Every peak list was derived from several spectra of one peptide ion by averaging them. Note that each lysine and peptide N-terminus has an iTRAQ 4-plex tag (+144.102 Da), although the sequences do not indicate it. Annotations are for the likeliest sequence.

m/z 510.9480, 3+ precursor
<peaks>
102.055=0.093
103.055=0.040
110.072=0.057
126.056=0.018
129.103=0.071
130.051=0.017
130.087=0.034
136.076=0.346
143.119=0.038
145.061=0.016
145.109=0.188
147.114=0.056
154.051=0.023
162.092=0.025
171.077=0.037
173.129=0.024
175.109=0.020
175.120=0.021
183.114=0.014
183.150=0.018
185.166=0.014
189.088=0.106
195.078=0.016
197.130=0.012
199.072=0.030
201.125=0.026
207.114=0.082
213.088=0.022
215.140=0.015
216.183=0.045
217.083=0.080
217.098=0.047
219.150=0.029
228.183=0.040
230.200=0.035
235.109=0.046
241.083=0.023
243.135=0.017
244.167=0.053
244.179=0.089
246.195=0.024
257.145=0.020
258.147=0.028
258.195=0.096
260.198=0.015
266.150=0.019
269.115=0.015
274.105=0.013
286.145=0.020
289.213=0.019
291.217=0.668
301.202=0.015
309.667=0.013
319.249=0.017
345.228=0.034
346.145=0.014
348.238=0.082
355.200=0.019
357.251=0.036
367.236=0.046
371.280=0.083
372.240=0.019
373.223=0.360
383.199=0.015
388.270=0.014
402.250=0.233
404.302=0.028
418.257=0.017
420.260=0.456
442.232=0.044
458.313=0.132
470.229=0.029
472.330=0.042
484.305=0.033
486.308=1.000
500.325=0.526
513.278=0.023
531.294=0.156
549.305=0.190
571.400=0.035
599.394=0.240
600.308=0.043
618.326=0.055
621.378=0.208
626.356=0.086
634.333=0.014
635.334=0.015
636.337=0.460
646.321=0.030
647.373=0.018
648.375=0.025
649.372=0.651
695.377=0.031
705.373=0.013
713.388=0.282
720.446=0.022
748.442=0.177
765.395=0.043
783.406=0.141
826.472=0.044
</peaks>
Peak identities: 102.055 -> E immonium, 136.076 -> Y immonium, 145.109 -> cleaved tag, 189.088 -> internal SE-CO, 199.072 -> internal SE-H2O, 207.114 -> internal FS-CO, 215.140 -> internal EL-CO, 216.183 -> a1, 217.083 -> internal SE, 217.098 -> internal FS-H2O, 235.109 -> internal FS, 243.135 -> internal EL, 244.179 -> b1, 266.150 -> y3-H2O++, 291.217 -> y1, 309.667 -> y4-H2O++, 345.228 -> a2, 373.223 -> b2, 383.199 -> y5-H2O++, 402.250 -> y2-H2O, 420.260 -> y2, 458.313 -> a3, 486.308 -> b3, 531.294 -> y3-H2O, 549.305 -> y3, 618.326 -> y4-H2O, 621.378 -> a4, 635.334 -> y9-H2O++, 636.337 -> y4, 649.372 -> b4, 720.446 -> a5, 748.442 -> b5, 765.395 -> y5-H2O, 783.406 -> y5
Leading candidate: VELYVFSEEK
How sure: confident
Formula: C66[13C]6H111N13[15N]2O21
Monoisotopic mass: 1529.8221 Da
Explained intensity: 68%
Bond coverage: 9 of 9
Taxon: Plasmodium falciparum
Residues the ladder does not order: none

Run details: Species of origin: Plasmodium falciparum. Ions fragmented via HCD.